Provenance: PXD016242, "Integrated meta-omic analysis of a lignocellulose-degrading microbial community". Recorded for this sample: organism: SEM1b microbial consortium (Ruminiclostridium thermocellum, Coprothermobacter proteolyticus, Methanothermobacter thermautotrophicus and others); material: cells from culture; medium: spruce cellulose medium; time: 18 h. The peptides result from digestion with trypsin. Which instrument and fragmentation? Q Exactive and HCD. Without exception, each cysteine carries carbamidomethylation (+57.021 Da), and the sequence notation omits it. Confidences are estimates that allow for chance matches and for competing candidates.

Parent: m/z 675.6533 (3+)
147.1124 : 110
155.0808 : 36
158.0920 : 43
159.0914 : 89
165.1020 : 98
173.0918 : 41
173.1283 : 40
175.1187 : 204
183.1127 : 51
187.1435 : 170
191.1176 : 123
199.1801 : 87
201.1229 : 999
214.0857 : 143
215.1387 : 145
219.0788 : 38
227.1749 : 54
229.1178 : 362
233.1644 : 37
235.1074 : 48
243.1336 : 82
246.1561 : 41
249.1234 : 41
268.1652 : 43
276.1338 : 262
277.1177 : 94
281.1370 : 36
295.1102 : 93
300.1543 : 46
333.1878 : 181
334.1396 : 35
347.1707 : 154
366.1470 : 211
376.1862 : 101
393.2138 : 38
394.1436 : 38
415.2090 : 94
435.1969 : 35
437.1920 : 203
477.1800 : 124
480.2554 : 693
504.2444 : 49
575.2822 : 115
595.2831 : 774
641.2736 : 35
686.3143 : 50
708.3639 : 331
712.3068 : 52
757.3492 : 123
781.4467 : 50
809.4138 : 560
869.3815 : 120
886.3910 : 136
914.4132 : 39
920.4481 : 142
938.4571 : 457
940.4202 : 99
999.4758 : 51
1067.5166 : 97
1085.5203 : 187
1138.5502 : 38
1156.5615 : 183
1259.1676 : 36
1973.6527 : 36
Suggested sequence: DLFQAFM(+15.99)AFETLDFSAR
Conf.: 99%
Modifications: oxidation on M7
Theoretical neutral mass: 2023.9350 Da
Share of listed intensity explained: 75%
Source protein: L-fuculose phosphate aldolase FucA (fucA, L7VR51)
Residues: 167-183
Observed mass: 2023.938 Da
Residues whose order the peaks leave open: D1-L2, F6-M7
What each peak is: 175.1187 -> y1, 246.1561 -> y2, 333.1878 -> y3, 480.2554 -> y4, 595.2831 -> y5, 708.3639 -> y6, 809.4138 -> y7, 938.4571 -> y8, 1085.5203 -> y9, 1156.5615 -> y10, 229.1178 -> b2, 376.1862 -> b3, 504.2444 -> b4, 575.2822 -> b5, 869.3815 -> b7, 940.4202 -> b8, 158.0920 -> y1-NH3, 920.4481 -> y8-H2O, 1067.5166 -> y9-H2O, 1138.5502 -> y10-H2O, 201.1229 -> a2, 187.1435 -> internal TL-CO, 215.1387 -> internal TL, 219.0788 -> internal M(+15.99)A, 235.1074 -> internal FS, 249.1234 -> internal FE-CO, 276.1338 -> internal FQ, 277.1177 -> internal FE, 295.1102 -> internal FM(+15.99), 347.1707 -> internal FQA, 366.1470 -> internal AFM(+15.99)